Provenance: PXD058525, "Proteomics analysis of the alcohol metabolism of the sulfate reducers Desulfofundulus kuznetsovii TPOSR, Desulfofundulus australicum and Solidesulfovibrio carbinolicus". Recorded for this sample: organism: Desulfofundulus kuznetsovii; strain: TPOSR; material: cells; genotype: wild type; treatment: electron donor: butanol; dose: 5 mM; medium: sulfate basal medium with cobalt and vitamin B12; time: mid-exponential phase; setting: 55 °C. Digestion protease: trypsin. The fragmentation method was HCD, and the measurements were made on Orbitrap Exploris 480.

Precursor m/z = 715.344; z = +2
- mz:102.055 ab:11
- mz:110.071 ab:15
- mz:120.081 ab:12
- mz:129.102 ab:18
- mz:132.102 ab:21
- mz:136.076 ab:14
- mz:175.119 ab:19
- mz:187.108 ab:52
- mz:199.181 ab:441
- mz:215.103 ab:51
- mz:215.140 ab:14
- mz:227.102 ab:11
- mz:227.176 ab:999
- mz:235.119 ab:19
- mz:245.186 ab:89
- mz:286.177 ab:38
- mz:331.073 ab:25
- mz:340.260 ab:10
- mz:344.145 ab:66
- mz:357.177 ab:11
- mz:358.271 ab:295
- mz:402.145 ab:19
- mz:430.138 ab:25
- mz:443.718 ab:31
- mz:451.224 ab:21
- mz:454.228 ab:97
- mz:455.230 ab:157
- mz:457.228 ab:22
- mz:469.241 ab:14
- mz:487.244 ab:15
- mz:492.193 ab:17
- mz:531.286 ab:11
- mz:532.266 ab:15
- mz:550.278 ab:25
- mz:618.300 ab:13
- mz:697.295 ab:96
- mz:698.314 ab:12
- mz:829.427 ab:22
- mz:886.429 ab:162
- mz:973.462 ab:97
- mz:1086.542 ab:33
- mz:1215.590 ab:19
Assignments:
mz,ion
175.119,y1
531.286,y4
886.429,y7
443.718,y7 2+
973.462,y8
1086.542,y9
1215.590,y10
215.103,b2
344.145,b3
457.228,b4
187.108,a2
102.055,immonium E
What it could be:
- DVELSPEEIQDR, 99%
Explained intensity: 18%
Bond coverage: 6 of 11
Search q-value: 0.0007
Protein: Dihydroxy-acid dehydratase (ilvD, A0A1M6E5L9)
Residues: 508-519
Measured neutral mass: 1428.673 Da
Residues the ladder does not order: D1-V2, P6-E8, I9-D11